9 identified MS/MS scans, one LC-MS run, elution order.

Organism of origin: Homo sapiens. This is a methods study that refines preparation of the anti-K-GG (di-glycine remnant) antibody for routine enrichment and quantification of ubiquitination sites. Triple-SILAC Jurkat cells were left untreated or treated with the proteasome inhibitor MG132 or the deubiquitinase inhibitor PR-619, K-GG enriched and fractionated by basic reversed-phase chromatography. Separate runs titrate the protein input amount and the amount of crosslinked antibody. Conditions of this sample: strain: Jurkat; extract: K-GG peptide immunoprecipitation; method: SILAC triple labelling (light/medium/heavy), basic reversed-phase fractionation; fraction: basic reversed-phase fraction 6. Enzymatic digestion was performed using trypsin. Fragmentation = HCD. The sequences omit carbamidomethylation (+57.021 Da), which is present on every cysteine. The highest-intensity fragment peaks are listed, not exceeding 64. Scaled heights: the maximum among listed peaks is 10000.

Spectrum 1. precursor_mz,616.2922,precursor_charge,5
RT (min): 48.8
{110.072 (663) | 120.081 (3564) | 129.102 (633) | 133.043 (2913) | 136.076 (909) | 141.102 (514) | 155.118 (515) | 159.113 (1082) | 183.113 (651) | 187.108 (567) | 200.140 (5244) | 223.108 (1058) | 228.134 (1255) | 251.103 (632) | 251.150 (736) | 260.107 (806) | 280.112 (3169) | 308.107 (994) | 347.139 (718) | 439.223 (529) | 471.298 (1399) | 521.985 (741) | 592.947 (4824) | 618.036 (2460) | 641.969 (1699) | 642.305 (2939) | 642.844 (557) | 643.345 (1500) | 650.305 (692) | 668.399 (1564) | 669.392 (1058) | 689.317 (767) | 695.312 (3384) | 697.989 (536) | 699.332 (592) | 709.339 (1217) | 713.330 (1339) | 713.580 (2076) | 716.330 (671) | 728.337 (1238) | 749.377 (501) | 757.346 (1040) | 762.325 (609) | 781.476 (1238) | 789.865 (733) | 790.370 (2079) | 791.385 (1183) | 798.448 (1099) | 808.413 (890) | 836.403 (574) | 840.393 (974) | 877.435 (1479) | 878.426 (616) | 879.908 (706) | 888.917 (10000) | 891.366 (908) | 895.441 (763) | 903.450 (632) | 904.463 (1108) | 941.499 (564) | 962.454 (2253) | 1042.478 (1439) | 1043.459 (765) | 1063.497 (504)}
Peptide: NILHACVSVCFPTSNKETKEEEEAER
ID confidence: 0.90
Formula: C128H205N37O47S2 | Intensity explained: 68%
Peaks accounted for:
- y15++, 888.917
- a2, 200.140
- y15+++, 592.947
- imm(F), 120.081
- y17+++, 695.312
- internal CF-CO, 280.112
- b11-H2O++, 642.305
- imm(C(cam)), 133.043
- y16++, 962.454
- y20+++, 790.370
- y16+++, 641.969
- b8-H2O, 877.435
- b2, 228.134
- y18+++, 728.337
- b6, 709.339
- b7-NH3, 791.385
- internal VS-CO, 159.113
- y19+++, 757.346
- internal CF, 308.107
- y14++, 840.393
- y7, 891.366
- b7, 808.413
- internal CV, 260.107
- b8, 895.441
- internal LH, 251.150
- y13++, 789.865
- internal CVS, 347.139
- y15-H2O++, 879.908
- imm(H), 110.072
- b8-NH3, 878.426
- y6, 762.325
- internal VS, 187.108
- b8-H2O++, 439.223

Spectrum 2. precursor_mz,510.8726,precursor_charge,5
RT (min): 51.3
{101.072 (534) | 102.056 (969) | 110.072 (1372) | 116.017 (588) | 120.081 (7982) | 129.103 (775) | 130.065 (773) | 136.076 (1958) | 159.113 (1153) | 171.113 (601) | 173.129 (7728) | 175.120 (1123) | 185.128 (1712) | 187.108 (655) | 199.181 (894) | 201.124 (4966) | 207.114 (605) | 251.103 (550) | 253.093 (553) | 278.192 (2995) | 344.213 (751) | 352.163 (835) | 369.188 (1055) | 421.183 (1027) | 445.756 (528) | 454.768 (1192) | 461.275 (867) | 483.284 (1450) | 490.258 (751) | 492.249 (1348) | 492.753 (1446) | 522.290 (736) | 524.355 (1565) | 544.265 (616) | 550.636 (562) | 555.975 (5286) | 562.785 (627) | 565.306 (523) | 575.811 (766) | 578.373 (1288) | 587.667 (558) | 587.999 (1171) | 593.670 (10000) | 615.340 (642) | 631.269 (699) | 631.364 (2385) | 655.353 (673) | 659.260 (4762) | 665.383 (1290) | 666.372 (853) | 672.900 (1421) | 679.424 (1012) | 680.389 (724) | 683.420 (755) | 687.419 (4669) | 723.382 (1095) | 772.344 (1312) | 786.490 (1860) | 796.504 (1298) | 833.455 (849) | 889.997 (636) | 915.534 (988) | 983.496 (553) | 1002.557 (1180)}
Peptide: HDVCFLITVRPTKPYGTKFDR
ID confidence: 0.99
Formula: C116H180N32O31S | Intensity explained: 58%
Peaks accounted for:
- y15+++, 593.670
- imm(F), 120.081
- internal TV-CO, 173.129
- y14+++, 555.975
- internal TV, 201.124
- b5, 659.260
- y16+++, 631.364
- imm(Y), 136.076
- y8++ isotope, 492.753
- imm(H), 110.072
- y8++, 492.249
- b6, 772.344
- y1, 175.120
- y6, 723.382
- y14++, 833.455
- b3, 352.163
- y13+++, 522.290
- y17+++, 680.389
- a5, 631.269
- y11++, 655.353
- y15++, 889.997
- b2, 253.093
- y8, 983.496
- y4, 565.306

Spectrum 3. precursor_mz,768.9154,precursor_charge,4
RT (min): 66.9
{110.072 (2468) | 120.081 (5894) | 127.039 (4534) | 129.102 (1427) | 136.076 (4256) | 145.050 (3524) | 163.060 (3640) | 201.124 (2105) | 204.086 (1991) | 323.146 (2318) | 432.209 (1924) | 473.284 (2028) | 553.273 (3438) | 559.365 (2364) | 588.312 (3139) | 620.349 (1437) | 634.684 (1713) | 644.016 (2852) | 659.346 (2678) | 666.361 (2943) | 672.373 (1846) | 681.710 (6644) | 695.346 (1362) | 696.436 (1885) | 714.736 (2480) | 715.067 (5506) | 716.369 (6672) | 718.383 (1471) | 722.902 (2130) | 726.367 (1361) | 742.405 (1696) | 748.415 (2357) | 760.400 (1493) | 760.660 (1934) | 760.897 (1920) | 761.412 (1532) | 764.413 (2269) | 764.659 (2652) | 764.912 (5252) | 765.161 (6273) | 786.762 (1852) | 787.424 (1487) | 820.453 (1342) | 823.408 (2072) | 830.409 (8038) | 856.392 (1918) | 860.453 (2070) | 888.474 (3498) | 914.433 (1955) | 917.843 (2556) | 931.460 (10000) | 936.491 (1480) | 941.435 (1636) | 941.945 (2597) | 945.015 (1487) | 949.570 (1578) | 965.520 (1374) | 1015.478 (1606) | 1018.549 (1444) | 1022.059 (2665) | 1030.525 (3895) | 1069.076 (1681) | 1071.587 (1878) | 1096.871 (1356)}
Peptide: NAHSTAIAGLTFLHREPLLVTNGADNALR
ID confidence: 0.99
Formula: C134H218N42O41 | Intensity explained: 62%
Peaks accounted for:
- y9, 931.460
- y8, 830.409
- y7, 716.369
- b19+++, 681.710
- prec-NH3++++ 2nd isotope, 765.161
- imm(F), 120.081
- b20+++ isotope, 715.067
- prec-NH3++++ isotope, 764.912
- y10, 1030.525
- y16++, 888.474
- y5, 588.312
- b18+++, 644.016
- y6, 659.346
- b19++, 1022.059
- prec-NH3++++, 764.659
- b20+++, 714.736
- imm(H), 110.072
- b21+++, 748.415
- b3, 323.146
- prec-H2O++++, 764.413
- internal VT, 201.124
- b9, 823.408
- b16++, 860.453
- y4, 473.284
- y9-NH3, 914.433
- b20++, 1071.587
- y19++, 1069.076
- b15-NH3++, 787.424
- y17++, 945.015
- b10, 936.491
- y18++, 1018.549
- b18++, 965.520
- b7, 695.346

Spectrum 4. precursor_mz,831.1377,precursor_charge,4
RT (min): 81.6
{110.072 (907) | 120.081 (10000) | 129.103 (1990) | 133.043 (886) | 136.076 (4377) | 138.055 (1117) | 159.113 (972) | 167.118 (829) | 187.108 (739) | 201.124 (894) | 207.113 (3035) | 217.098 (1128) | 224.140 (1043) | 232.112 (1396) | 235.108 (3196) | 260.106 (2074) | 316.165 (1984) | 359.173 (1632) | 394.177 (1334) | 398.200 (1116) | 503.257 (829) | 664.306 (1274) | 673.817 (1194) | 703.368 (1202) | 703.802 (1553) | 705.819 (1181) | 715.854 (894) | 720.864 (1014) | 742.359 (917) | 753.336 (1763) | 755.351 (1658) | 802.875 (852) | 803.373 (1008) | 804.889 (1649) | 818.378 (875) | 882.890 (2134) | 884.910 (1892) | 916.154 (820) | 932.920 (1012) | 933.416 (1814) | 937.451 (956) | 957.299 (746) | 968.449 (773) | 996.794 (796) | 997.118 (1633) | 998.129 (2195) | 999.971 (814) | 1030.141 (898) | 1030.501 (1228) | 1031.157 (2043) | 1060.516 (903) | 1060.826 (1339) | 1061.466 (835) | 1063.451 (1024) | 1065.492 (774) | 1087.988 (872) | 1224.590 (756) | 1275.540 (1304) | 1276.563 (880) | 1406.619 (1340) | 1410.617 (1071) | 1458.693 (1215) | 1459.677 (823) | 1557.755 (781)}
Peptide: FSVSFQHPVNDSLVCVVMDVQDSTHVSCK
ID confidence: 0.90
Formula: C142H221N39O47S3 | Intensity explained: 54%
Peaks accounted for:
- imm(F), 120.081
- b2, 235.108
- a2, 207.113
- y15++, 882.890
- internal VC, 260.106
- y1-H2O, 129.103
- b3-H2O, 316.165
- y8, 933.416
- y13++, 753.336
- internal VCV, 359.173
- y12++, 703.802
- internal VC-CO, 232.112
- y12, 1406.619
- y3, 394.177
- y11, 1275.540
- b12-H2O++, 664.306
- b13, 1458.693
- b2-H2O, 217.098
- y14++ isotope, 803.373
- internal SV-CO, 159.113
- imm(H), 110.072
- internal SL, 201.124
- imm(C(cam)), 133.043
- y7, 818.378
- y14++, 802.875
- y9, 1061.466
- y26+++, 996.794
- b14, 1557.755
- internal SV, 187.108

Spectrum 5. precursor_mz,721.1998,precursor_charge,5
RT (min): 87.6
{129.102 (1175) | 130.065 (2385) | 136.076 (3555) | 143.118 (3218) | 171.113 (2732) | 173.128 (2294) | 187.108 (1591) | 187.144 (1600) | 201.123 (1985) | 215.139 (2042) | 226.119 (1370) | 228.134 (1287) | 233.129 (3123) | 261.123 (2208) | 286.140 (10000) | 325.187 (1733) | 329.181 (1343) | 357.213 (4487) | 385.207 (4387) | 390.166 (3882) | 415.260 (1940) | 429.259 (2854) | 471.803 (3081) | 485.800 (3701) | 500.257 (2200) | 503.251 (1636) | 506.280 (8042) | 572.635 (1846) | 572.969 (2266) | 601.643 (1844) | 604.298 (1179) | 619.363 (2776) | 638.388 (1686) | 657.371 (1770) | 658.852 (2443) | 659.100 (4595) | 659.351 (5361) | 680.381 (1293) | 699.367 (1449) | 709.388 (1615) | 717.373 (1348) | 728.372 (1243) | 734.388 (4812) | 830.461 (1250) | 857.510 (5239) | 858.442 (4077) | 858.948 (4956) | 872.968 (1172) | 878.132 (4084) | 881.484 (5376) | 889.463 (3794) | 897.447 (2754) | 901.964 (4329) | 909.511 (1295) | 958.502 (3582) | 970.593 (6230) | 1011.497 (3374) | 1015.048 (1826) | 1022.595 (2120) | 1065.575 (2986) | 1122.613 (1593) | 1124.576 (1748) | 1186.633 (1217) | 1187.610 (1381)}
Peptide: TKKGELSIIPYEITLLSPCLHM(+15.99)LPHLHFGLK
ID confidence: 0.90
Formula: C167H269N41O43S2 | Intensity explained: 38%
Peaks accounted for:
- b9, 970.593
- b8, 857.510
- y14++ isotope, 858.948
- y15++, 901.964
- y22+++, 878.132
- y14++, 858.442
- internal PYE, 390.166
- b9++, 485.800
- y16++, 958.502
- imm(Y), 136.076
- y18++, 1065.575
- b8++, 429.259
- b3-NH3++, 171.113
- y14+++ isotope, 572.969
- y5+++, 201.123
- y14+++, 572.635
- y15+++, 601.643
- y17++, 1015.048
- internal IPYE, 503.251
- b12++, 680.381
- y20++, 1186.633
- internal PYEIT, 604.298
- y1-H2O, 129.102

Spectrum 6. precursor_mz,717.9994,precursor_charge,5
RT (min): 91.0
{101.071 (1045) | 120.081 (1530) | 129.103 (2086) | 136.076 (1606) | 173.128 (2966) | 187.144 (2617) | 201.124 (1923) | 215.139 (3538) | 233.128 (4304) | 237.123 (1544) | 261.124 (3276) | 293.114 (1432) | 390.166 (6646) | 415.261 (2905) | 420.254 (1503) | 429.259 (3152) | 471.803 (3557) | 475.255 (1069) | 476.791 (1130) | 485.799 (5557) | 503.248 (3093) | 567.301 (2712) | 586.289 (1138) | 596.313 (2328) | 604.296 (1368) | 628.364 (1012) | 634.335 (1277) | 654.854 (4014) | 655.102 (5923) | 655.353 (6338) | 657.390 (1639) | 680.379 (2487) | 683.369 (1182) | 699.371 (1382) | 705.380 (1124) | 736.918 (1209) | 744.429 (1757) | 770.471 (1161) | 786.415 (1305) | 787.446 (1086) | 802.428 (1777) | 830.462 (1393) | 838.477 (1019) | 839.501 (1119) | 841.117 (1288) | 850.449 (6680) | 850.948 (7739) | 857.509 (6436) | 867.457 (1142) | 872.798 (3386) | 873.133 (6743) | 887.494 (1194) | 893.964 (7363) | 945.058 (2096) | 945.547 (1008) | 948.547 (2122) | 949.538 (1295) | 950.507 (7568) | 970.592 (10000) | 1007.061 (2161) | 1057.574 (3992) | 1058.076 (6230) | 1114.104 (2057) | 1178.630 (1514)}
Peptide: TKKGELSIIPYEITLLSPCLHMLPHLHFGLK
ID confidence: 0.90
Formula: C167H269N41O42S2 | Intensity explained: 75%
Peaks accounted for:
- b9, 970.592
- y14++ isotope, 850.948
- y16++, 950.507
- y15++, 893.964
- y22+++ isotope, 873.133
- y14++, 850.449
- internal PYE, 390.166
- b8, 857.509
- y18++ isotope, 1058.076
- b9++, 485.799
- internal PY-CO, 233.128
- y18++, 1057.574
- internal IT, 215.139
- y22+++, 872.798
- internal PY, 261.124
- b8++, 429.259
- internal IPYE, 503.248
- internal LS-CO, 173.128
- b4, 415.261
- y14+++, 567.301
- internal IT-CO, 187.144
- b12++, 680.379
- y15+++, 596.313
- y8, 948.547
- y1-H2O, 129.103
- y19++, 1114.104
- internal LS, 201.124
- b7, 744.429
- b6, 657.390
- imm(Y), 136.076
- imm(F), 120.081
- y20++, 1178.630
- b8-H2O++, 420.254
- internal YE, 293.114
- internal PYEIT, 604.296
- b13++, 736.918
- b9-H2O++, 476.791
- y18+++, 705.380
- b8-H2O, 839.501
- b14++, 787.446

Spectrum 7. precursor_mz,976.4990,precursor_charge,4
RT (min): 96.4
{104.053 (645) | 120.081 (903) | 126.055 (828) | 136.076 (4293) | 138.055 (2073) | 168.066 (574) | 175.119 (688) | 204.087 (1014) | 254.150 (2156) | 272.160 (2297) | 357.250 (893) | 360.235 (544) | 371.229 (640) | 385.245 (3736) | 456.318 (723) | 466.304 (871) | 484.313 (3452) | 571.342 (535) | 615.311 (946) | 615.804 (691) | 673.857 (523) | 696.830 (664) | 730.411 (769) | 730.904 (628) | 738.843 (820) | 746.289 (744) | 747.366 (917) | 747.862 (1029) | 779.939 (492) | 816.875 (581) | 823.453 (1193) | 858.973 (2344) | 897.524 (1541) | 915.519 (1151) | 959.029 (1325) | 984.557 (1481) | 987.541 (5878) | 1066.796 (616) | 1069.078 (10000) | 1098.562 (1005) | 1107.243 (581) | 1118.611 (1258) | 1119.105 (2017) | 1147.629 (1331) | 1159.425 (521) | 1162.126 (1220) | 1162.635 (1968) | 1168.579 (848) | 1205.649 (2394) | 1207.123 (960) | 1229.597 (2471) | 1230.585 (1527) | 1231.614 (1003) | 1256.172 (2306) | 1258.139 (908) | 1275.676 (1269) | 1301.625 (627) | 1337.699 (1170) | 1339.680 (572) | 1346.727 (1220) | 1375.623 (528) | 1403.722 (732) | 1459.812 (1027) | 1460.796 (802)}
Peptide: ASLLVSNQNGNMYTSSVYGSLASVLAQYSPQQLAGKR
ID confidence: 0.99
Formula: C169H272N48O56S | Intensity explained: 76%
Peaks accounted for:
- y20++, 1069.078
- y19++, 987.541
- imm(Y), 136.076
- b4, 385.245
- b5, 484.313
- b12, 1229.597
- y23++, 1205.649
- y16++, 858.973
- y24++, 1256.172
- b3, 272.160
- b3-H2O, 254.150
- y21++ isotope, 1119.105
- y22++ isotope, 1162.635
- y8, 897.524
- y9, 984.557
- y10, 1147.629
- y18++, 959.029
- y11, 1275.676
- y21++, 1118.611
- y22++, 1162.126
- y12, 1346.727
- y15++, 823.453
- y25++, 1337.699
- y17++, 915.519
- y13, 1459.812
- b11, 1098.562
- a4, 357.250
- b5-H2O, 466.304
- y13++, 730.411
- a5, 456.318
- y1, 175.119
- imm(M), 104.053
- internal LASV, 371.229
- y3, 360.235
- b6, 571.342
- b13-NH3, 1375.623
- y12++, 673.857
- y14++, 779.939

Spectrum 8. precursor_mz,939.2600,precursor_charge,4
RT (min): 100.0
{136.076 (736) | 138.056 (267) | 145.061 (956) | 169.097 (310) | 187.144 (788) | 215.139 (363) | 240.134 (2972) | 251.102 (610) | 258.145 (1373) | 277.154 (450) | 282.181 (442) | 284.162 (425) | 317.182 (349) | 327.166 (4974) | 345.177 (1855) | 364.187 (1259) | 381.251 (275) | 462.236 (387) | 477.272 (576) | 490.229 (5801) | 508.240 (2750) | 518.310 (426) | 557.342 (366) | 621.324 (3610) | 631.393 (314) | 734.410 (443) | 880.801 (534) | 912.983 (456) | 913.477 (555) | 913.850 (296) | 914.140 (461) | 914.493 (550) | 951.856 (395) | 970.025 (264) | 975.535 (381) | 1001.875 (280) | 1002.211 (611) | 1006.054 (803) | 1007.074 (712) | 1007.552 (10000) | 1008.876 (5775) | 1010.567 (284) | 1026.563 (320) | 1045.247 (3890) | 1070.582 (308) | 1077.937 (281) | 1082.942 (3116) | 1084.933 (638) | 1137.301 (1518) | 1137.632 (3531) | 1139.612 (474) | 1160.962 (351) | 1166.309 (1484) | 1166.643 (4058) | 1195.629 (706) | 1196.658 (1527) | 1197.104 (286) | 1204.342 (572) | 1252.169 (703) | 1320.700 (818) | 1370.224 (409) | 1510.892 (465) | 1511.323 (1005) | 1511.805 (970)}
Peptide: (+43.01)-TLSYLLPAIVHINHQPFLERGDGPICLVLAPTR
ID confidence: 0.90
Formula: C171H273N47O46S | Intensity explained: 75%
Peaks accounted for:
- y27+++, 1007.552
- b4-H2O, 490.229
- b3-H2O, 327.166
- y31+++ isotope, 1166.643
- y28+++, 1045.247
- b5, 621.324
- y30+++ isotope, 1137.632
- y29+++, 1082.942
- b2-H2O, 240.134
- b4, 508.240
- b3, 345.177
- y30+++, 1137.301
- y31+++, 1166.309
- b2, 258.145
- internal LSY, 364.187
- b1, 145.061
- y23++, 1320.700
- y18++, 1006.054
- imm(Y), 136.076
- y21++, 1195.629
- y22++, 1252.169
- internal SY, 251.102
- internal LSYL, 477.272
- y23+++, 880.801
- internal YL, 277.154
- b6, 734.410
- internal LPA, 282.181
- internal PAIVH, 518.310
- y24++, 1370.224
- y5, 557.342
- a3, 317.182
- internal PAIVHI, 631.393
- internal PA, 169.097
- internal PAIV, 381.251

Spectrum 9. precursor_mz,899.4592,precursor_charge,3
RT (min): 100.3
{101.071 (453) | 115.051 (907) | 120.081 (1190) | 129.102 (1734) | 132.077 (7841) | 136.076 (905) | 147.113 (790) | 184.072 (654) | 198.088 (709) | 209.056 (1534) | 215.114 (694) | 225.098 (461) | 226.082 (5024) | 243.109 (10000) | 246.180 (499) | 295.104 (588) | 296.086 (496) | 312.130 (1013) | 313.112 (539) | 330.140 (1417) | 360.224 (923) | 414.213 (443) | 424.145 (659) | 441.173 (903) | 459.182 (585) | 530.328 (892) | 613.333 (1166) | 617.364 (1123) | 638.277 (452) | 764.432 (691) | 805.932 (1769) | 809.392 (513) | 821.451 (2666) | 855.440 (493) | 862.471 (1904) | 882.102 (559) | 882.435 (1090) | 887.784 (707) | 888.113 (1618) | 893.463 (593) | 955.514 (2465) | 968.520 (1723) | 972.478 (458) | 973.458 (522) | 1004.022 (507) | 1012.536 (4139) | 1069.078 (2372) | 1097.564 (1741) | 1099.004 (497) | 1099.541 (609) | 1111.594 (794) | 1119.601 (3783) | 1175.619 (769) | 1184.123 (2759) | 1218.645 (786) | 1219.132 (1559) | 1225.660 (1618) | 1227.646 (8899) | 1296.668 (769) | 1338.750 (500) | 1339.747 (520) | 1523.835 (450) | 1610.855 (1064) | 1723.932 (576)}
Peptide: NQSETLNWLSNAIKEFGFSGLNVK
ID confidence: 0.99
Formula: C121H186N32O38 | Intensity explained: 75%
Peaks accounted for:
- b2, 243.109
- y22++, 1227.646
- b2-NH3, 226.082
- y18++, 1012.536
- y20++, 1119.601
- y21++, 1184.123
- y8, 821.451
- y17++, 955.514
- y19++, 1069.078
- y16++, 862.471
- y15++, 805.932
- y10, 1097.564
- y1-H2O, 129.102
- y9, 968.520
- y11, 1225.660
- y22-NH3++, 1219.132
- b3, 330.140
- imm(F), 120.081
- y11++, 613.333
- y6, 617.364
- y15, 1610.855
- b3-H2O, 312.130
- y3, 360.224
- b4-H2O, 441.173
- y5, 530.328
- y1, 147.113
- y21-NH3++, 1175.619
- a2, 215.114
- y7, 764.432
- prec-H2O+++, 893.463
- b4, 459.182
- y16, 1723.932
- b3-NH3, 313.112
- y12 isotope, 1339.747
- y18-NH3++, 1004.022
- y12, 1338.750
- y2, 246.180
- b2-H2O, 225.098
- imm(Q), 101.071
- y14, 1523.835
- internal LNW, 414.213